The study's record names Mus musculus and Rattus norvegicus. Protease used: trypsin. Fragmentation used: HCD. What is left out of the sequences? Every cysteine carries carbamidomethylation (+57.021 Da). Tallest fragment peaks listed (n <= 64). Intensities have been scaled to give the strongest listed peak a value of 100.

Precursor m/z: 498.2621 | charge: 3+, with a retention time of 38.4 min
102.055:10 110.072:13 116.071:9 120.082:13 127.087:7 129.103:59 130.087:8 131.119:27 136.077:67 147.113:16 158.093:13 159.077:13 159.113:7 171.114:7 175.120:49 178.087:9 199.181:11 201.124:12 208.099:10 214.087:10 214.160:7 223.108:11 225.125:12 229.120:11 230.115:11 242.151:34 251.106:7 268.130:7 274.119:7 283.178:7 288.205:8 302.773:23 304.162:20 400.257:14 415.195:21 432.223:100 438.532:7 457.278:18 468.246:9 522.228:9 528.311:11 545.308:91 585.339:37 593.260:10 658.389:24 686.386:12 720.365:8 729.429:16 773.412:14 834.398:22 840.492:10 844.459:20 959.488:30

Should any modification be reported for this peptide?
The answer is no.

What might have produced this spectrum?
YSVEVAASTGAGPGVK, probability 0.99

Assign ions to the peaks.
- 147.113: y1
- 400.257: y4
- 457.278: y5
- 528.311: y6
- 585.339: y7
- 686.386: y8
- 773.412: y9
- 844.459: y10
- 251.106: b2
- 720.365: b7
- 129.103: y1-H2O
- 130.087: y1-NH3
- 223.108: a2
- 230.115: internal AAS
- 102.055: Imm-E
- 136.077: Imm-Y
Probable co-eluting peptide: LQYKDDALIQER, 3+, precursor 497.93. Ions: y1 175.120, b2 242.151, y2 304.162, y3 432.223, y4 545.308, y5 658.389, y6 729.429, b7 834.398, y8 959.488